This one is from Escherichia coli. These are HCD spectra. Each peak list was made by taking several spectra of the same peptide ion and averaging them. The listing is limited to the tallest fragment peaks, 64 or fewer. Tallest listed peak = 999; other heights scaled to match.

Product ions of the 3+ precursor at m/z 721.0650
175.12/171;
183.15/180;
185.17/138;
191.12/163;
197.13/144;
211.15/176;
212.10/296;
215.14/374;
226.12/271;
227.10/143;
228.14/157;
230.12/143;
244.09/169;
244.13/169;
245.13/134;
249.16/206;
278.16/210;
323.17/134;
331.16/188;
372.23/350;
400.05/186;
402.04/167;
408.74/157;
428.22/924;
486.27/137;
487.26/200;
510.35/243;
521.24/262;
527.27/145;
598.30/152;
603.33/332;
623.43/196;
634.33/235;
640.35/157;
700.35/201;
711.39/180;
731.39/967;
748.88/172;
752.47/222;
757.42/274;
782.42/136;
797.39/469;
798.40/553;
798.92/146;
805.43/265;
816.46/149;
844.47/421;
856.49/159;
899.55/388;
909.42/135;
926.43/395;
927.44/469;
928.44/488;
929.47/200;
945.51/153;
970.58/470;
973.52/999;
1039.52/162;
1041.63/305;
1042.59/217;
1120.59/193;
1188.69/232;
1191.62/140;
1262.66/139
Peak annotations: 973.52: b8+, 731.39: b6+, 970.58: y8+, 844.47: b7+, 899.55: y7+, 603.33: b5+, 1041.63: y9+, 510.35: y4+, 1188.69: y10+, 752.47: y6+, 487.26: b8++, 623.43: y5+, 1120.59: b9+, 945.51: a8+, 527.27: internal-FELH, 1191.62: b10+, 1262.66: b11+
Match: ALRFDQIEFAAFELHILK
Posterior probability: 99%
Modified residues: none
Calculated monoisotopic mass: 2160.1732 Da
Explained intensity: 34%
Bonds covered: 10 of 17